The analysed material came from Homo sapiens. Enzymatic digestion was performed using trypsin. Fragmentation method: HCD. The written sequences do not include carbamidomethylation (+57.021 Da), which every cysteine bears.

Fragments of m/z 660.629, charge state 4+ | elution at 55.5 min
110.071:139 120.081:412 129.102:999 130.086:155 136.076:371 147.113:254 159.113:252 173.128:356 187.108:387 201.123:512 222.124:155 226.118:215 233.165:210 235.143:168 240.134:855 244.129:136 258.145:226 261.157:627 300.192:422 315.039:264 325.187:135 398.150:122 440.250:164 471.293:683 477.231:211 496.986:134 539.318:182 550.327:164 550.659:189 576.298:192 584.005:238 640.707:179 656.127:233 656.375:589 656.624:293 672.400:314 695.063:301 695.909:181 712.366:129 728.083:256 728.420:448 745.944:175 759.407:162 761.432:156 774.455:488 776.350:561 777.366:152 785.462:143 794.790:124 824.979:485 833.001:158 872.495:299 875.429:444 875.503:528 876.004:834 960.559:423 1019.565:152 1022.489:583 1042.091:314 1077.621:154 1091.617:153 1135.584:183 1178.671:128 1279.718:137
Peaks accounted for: y1 = 147.113 | y2 = 261.157 | y4 = 471.293 | y13^2 = 745.944 | y14^2 = 774.455 | y15^2 = 824.979 | y15^3 = 550.327 | y16^2 = 875.503 | y16^3 = 584.005 | y18^2 = 960.559 | y18^3 = 640.707 | y19^2 = 1042.091 | y19^3 = 695.063 | y20^2 = 1091.617 | y20^3 = 728.083 | y22^3 = 794.790 | b2 = 258.145 | y1-H2O = 129.102 | y1-NH3 = 130.086 | y2-NH3 = 244.129 | b2-H2O = 240.134 | b4-H2O = 440.250 | b5-H2O = 539.318 | b7-H2O = 759.407 | b8-H2O = 872.495 | b19-H2O^2 = 1019.565 | p-H2O^4 = 656.127 | p-NH3^4 = 656.375 | internal TV-CO = 173.128 | internal TV = 201.123 | internal TVV = 300.192 | internal PIN = 325.187 | Imm-F = 120.081 | Imm-Y = 136.076 | y15^3 M+1 = 550.659 | p-NH3^4 M+1 = 656.624 | y20^3 M+1 = 728.420 | y16^2 M+1 = 876.004
Peptide matches:
1) EKTVVYGITTGFGKFARTVIPINK, confident
Modifications: none | Formula: C123H199N31O33 | Cleavages seen: 11 of 23 | Protein match: Histidine ammonia-lyase (HAL, P42357) | Measured neutral mass: 2638.487 Da | Order not fixed by the main ion series: E1-K2, T3-V4, G7-I8, F12-I20, P21-I22